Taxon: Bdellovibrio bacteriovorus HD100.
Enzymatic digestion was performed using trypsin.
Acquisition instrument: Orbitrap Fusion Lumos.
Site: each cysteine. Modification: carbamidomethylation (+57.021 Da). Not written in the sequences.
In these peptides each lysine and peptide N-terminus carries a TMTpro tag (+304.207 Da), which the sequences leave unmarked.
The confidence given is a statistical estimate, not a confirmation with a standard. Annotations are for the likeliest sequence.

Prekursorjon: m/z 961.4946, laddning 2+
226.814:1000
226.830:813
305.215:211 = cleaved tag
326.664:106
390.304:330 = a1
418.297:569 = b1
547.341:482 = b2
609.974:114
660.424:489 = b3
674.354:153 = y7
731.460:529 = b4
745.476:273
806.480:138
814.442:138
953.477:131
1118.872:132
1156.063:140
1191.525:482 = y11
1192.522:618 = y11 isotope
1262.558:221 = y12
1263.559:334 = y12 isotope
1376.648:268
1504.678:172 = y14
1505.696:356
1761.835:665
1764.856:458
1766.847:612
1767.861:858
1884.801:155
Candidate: IELAPCMEALGNSGR (90%)
Modifications: only the fixed ones
Matched intensity: 42%
Bonds covered: 5 of 14
Taxon: Bdellovibrio bacteriovorus
Measured neutral mass: 1920.975 Da
Order not fixed by the main ion series: P5-E8, A9-R15